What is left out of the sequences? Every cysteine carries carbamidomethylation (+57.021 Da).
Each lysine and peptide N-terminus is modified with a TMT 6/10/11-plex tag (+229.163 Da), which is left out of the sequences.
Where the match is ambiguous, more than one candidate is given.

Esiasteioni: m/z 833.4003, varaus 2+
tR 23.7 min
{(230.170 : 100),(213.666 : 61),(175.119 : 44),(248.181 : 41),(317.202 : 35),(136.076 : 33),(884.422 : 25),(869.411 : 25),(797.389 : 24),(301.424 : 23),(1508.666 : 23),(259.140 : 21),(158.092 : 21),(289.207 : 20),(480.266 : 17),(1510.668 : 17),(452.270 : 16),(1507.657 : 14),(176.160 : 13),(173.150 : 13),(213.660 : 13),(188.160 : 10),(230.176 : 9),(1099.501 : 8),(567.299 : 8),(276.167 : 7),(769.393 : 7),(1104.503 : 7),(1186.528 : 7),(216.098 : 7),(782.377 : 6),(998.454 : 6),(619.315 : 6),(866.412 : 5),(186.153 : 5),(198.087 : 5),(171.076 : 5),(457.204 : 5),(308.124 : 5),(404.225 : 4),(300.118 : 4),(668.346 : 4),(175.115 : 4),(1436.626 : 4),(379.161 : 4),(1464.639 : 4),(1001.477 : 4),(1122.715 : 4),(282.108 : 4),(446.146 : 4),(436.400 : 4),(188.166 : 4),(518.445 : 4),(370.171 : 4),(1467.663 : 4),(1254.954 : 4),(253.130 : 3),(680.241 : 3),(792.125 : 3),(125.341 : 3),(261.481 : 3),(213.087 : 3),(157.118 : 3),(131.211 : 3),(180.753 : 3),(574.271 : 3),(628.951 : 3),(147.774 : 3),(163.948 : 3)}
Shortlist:
1) SYSTESYGASQTR [0.99]
PTMs: only the fixed ones | Share of listed intensity explained: 58% | Cleavages seen: 11 of 12 | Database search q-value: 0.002 | Source protein: Leucine-rich repeat-containing protein 7 (Lrrc7, Q80TE7) | Species: Mus musculus
Peaks accounted for: 175.119 y1, 276.167 y2, 404.225 y3, 619.315 y6, 782.377 y7, 869.411 y8, 998.454 y9, 1099.501 y10, 1186.528 y11, 317.202 b1, 480.266 b2, 567.299 b3, 668.346 b4, 797.389 b5, 884.422 b6, 1104.503 b8, 158.092 y1-NH3, 259.140 y2-NH3, 866.412 b6-H2O, 289.207 a1, 452.270 a2, 769.393 a5, 198.087 SQ-H2O internal, 216.098 SQ internal, 308.124 SYG internal, 379.161 SYGA internal, 136.076 Y immonium, 230.170 intact tag

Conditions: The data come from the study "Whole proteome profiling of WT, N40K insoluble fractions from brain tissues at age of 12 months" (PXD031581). The sample was prepared from Mus musculus. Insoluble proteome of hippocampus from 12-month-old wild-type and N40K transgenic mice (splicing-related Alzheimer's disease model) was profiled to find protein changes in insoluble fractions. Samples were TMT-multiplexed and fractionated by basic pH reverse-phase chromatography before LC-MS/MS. Sample conditions: run type: fraction series; material: hippocampus; time: 12 months of age; extract: RIPA-insoluble fraction (8 M urea, 2% SDS); tmt mix: wild type and N40K transgenic; fraction: 29. The enzyme used for digestion was trypsin. Instrument: Q Exactive HF, HCD.